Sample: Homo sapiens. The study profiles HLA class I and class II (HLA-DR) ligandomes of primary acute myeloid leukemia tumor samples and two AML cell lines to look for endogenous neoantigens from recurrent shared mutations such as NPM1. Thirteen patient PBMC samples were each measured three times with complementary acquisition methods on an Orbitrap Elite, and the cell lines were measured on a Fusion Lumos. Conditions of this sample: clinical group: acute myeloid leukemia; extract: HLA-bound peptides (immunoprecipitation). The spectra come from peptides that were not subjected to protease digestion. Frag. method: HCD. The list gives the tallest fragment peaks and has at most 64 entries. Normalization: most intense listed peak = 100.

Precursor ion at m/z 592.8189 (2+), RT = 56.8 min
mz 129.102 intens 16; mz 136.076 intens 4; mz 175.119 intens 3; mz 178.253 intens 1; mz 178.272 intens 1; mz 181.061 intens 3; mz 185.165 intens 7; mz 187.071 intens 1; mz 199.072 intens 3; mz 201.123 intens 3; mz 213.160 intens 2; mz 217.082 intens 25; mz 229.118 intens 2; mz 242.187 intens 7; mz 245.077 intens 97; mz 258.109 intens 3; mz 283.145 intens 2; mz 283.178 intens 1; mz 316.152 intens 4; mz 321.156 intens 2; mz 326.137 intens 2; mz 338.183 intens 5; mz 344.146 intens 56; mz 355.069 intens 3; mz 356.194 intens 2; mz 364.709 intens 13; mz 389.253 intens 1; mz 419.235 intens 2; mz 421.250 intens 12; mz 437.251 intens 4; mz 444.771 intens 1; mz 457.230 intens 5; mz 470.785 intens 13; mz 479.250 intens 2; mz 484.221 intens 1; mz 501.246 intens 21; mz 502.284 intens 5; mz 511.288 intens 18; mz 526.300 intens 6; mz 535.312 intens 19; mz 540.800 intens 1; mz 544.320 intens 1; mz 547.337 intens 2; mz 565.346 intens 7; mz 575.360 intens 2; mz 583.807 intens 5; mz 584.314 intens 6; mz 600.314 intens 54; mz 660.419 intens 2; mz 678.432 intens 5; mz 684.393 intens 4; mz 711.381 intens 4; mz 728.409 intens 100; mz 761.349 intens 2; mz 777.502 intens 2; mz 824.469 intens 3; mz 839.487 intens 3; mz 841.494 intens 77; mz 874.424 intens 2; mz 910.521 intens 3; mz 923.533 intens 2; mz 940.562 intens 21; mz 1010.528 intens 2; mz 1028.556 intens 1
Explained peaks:
338.183: y2 +RY
501.246: y3 +Y
600.314: y4 +V
728.409: y5 +K
364.709: y5++
841.494: y6 +I
421.250: y6++
940.562: y7 +V
470.785: y7++
535.312: y8++ +E
245.077: b2 +DE
344.146: b3 +V
457.230: b4 +I
684.393: b6 +KV
502.284: b8++ +YR
321.156: y2-NH3
484.221: y3-NH3
711.381: y5-NH3
356.194: y5-NH3++
824.469: y6-NH3
923.533: y7-NH3
526.300: y8-H2O++
326.137: b3-H2O
217.082: a2
316.152: a3
185.165: int. VI-CO
201.123: int. EV-CO
213.160: int. VI
229.118: int. EV
242.187: int. IK
547.337: int. KVYR
136.076: immonium Y
Peptide call: DEVIKVYRY
P(correct): 0.99
Formula: C55H85N13O16; Monoisotopic mass: 1183.6237 Da; Error: -0.4 ppm; Intensity explained: 84%; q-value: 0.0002; From protein: Aldehyde dehydrogenase X, mitochondrial (ALDH1B1, P30837); Residues: 140-148; Protein's organism: Homo sapiens; Precursor neutral mass: 1183.623 Da